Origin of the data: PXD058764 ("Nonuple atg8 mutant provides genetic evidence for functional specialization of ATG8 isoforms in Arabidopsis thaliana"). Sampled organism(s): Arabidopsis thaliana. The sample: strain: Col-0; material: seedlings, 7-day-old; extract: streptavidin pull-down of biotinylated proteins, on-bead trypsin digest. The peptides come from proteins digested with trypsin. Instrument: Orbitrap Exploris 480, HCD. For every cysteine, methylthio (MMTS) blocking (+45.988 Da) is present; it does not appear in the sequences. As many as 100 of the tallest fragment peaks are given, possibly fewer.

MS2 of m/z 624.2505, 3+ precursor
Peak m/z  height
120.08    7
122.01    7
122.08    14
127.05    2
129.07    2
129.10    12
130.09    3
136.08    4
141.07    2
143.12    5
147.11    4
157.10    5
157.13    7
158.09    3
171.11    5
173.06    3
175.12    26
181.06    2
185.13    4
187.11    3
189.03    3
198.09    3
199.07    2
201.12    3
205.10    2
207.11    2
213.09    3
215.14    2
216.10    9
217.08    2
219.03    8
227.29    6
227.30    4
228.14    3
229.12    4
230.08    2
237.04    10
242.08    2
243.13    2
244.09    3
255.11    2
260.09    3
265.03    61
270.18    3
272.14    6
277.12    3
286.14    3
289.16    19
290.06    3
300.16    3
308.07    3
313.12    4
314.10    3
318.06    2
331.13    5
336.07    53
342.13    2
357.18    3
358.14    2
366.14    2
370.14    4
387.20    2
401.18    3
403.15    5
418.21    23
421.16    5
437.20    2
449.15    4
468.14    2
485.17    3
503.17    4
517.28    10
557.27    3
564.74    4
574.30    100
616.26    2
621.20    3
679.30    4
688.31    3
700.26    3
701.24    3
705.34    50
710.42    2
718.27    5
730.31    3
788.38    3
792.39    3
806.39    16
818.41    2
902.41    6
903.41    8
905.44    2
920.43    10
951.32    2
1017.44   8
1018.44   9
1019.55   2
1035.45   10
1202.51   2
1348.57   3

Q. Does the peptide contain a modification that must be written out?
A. The answer is no.

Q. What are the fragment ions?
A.
  175.12 y1
  289.16 y2
  418.21 y3
  517.28 y4
  574.30 y5
  705.34 y6
  806.39 y7
  920.43 y8
  1035.45 y9
  265.03 b2
  336.07 b3
  449.15 b4
  621.20 b6
  951.32 b9
  158.09 y1-NH3
  272.14 y2-NH3
  401.18 y3-NH3
  557.27 y5-NH3
  688.31 y6-NH3
  788.38 y7-H2O
  902.41 y8-H2O
  903.41 y8-NH3
  1017.44 y9-H2O
  1018.44 y9-NH3
  318.06 b3-H2O
  122.01 a1
  237.04 a2
  308.07 a3
  421.16 a4
  129.10 GV-CO internal
  143.12 LG-CO internal
  157.10 GV internal
  157.13 AL-CO internal
  171.11 LG internal
  173.06 GD internal
  185.13 AL internal
  198.09 SQ-H2O internal
  201.12 VE-CO internal
  216.10 SQ internal
  229.12 VE internal
  230.08 DN internal
  242.08 GDS-H2O internal
  244.09 QD internal
  260.09 GDS internal
  286.14 LGD internal
  300.16 DAL internal
  313.12 DSQ-H2O internal
  331.13 DSQ internal
  357.18 DALG internal
  358.14 QDN internal

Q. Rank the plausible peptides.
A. CDALGDSQDNTMGVENR - almost certain

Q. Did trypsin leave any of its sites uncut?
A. No site was missed.